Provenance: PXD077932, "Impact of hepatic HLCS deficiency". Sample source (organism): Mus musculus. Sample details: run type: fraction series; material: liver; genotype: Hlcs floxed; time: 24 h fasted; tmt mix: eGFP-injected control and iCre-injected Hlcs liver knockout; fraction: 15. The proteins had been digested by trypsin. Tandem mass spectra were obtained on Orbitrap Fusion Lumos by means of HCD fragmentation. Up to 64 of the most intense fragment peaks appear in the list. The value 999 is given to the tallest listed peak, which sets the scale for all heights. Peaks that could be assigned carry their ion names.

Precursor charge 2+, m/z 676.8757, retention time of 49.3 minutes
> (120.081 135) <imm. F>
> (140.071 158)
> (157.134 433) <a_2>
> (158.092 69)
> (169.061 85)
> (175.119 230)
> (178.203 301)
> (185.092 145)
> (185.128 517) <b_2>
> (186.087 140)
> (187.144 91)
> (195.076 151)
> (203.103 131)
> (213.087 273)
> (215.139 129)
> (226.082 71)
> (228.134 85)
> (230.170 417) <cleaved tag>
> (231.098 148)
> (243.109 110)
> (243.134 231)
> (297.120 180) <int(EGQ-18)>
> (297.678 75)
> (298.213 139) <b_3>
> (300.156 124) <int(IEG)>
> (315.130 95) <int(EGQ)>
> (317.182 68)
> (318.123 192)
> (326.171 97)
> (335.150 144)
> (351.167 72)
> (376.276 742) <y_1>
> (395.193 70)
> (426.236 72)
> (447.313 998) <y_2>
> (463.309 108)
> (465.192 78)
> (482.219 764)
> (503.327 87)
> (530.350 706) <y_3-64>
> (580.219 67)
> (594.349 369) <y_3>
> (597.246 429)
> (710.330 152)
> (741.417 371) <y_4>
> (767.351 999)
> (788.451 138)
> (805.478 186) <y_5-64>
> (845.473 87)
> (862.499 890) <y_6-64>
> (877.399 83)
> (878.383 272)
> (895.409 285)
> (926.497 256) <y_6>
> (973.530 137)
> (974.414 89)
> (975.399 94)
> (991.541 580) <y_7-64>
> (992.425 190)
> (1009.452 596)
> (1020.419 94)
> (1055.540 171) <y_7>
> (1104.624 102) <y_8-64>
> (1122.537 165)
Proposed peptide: ALIEGQFM[Oxidation]AK[TMT6plex], near certain, 99%
Explained intensity: 47%; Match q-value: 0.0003; Residues the ladder does not order: A1-L2, G5-Q6